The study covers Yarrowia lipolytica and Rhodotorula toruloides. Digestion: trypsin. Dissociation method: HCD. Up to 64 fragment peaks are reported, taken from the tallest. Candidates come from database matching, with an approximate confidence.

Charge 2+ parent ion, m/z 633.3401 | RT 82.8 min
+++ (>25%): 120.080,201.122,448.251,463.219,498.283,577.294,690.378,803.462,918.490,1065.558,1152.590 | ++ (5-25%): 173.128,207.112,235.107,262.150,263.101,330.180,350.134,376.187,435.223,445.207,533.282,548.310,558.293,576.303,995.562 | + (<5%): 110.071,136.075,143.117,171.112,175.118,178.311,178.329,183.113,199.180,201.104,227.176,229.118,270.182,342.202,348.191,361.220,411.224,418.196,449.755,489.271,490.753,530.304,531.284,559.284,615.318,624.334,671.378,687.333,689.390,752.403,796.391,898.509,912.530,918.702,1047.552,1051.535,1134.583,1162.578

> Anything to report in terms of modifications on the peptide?
No, nothing to report.

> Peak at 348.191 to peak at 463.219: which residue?
It works out to 115.028, which fits aspartate (D) (residue mass 115.027).

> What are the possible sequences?
1. LSFDILESVSR | 99%

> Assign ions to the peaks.
175.12  y1
262.15  y2
361.22  y3
448.25  y4
577.29  y5
690.38  y6
803.46  y7
918.49  y8
1065.56  y9
533.28  y9++
1152.59  y10
201.12  b2
348.19  b3
463.22  b4
576.30  b5
689.39  b6
559.28  y5-H2O
1047.55  y9-H2O
1134.58  y10-H2O
183.11  b2-H2O
330.18  b3-H2O
445.21  b4-H2O
558.29  b5-H2O
671.38  b6-H2O
173.13  a2
435.22  a4
548.31  a5
624.33  prec-H2O++
199.18  internal IL-CO
207.11  internal SF-CO
227.18  internal IL
229.12  internal DI
235.11  internal SF
263.10  internal FD
342.20  internal DIL
350.13  internal SFD
376.19  internal FDI
489.27  internal FDIL
120.08  imm F

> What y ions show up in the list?
y1, y2, y3, y4, y5, y6, y7, y8, y9 and y10.